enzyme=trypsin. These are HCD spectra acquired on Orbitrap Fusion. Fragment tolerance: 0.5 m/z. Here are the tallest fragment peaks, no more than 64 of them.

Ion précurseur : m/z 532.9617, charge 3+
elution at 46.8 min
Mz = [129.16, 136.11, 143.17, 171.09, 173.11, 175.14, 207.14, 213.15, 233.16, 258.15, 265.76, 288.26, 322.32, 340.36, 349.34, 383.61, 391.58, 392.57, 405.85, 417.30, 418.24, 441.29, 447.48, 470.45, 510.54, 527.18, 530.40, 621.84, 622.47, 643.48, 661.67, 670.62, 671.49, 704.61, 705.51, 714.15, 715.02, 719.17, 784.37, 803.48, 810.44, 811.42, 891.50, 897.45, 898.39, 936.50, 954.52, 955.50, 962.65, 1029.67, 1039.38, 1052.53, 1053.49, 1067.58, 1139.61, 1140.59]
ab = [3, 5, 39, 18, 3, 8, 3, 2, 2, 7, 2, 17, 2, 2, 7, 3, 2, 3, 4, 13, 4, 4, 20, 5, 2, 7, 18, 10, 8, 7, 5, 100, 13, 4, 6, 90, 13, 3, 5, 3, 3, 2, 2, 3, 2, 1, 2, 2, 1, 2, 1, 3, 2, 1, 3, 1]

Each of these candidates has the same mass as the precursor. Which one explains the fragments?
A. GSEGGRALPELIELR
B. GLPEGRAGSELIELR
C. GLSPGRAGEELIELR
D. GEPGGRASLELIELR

GLSPGRAGEELIELR, option C. Matched b and y ion counts: 11 for A, 11 for B, 15 for C and 10 for D.

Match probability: 0.99
Fragment ions: a2 = 143.17 | b2 = 171.09 | y1 = 175.14 | b3 = 258.15 | y4^2 = 265.76 | y2 = 288.26 | y3 = 417.30 | y3+i = 418.24 | y12^3 = 447.48 | y4 = 530.40 | y11^2 = 621.84 | y5 = 643.48 | y12^2 = 670.62 | y13^2 = 714.15 | b10 = 954.52 | y9 = 1029.67 | b11 = 1067.58